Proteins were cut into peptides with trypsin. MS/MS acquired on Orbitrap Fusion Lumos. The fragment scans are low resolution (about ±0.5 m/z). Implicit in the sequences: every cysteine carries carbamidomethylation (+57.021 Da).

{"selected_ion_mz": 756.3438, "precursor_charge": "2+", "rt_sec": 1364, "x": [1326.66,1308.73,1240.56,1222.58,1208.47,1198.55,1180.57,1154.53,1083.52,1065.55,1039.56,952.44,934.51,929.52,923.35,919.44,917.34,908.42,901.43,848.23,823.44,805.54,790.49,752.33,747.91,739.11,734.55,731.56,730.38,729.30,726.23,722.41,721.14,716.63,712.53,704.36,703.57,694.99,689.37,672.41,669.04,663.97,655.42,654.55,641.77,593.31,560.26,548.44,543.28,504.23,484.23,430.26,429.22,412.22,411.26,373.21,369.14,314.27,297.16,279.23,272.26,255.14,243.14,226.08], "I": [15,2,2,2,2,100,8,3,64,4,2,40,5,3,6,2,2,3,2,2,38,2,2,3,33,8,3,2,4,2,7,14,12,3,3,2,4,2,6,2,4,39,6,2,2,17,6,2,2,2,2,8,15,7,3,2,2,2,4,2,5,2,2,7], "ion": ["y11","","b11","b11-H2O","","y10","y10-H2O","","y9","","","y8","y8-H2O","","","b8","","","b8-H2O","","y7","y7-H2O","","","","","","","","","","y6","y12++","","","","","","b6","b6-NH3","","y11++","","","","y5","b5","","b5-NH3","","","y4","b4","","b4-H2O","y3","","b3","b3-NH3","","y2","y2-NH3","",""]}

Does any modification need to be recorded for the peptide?
None to report.

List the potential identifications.
ANKDMETEYGTPR - 99%

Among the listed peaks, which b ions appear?
b3, b4, b5, b6, b8 and b11.

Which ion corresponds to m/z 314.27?
That's b3 at m/z 314.27, in other words the first 3 residues (ANK), charge 1+.

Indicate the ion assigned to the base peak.
That peak, m/z 1198.55, is y10: the last 10 residues (DMETEYGTPR), charge 1+.